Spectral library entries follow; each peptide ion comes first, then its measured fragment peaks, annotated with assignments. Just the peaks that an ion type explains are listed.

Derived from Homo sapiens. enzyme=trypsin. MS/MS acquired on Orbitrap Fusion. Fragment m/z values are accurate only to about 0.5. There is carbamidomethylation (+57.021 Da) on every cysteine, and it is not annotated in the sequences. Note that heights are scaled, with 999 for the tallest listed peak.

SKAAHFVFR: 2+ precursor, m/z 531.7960
175.21 268 y1
199.25 121 b2-NH3
216.24 467 b2
287.29 164 b3
353.29 219 y5 2+
358.39 144 b4
421.21 111 y3
424.41 402 y7 2+
568.40 640 y4
569.39 229 y4 13C
705.30 449 y5
776.52 398 y6
847.52 999 y7
848.62 413 y7 13C
Chance of being right: 99%

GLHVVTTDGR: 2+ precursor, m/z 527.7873
175.23 124 y1
232.24 689 y2
290.27 294 b3-H2O
308.32 656 b3
407.38 210 b4
549.36 345 y5
648.35 999 y6
649.49 251 y6 13C
747.47 366 y7
Chance of being right: 99%

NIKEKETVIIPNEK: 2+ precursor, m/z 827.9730
129.13 519 y1-H2O
147.21 480 y1
258.24 197 y2-H2O
469.32 252 y4-H2O
487.24 999 y4
488.17 442 y4 13C
713.48 174 y6
812.57 173 y7
Chance of being right: 95%

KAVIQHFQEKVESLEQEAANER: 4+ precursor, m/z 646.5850
175.16 439 y1
339.21 313 b6 2+
418.14 368 y3
489.25 368 y4
560.27 999 y5
638.40 461 y11 2+
689.33 776 y6
690.22 350 y6 13C
817.48 415 y7
Chance of being right: 99%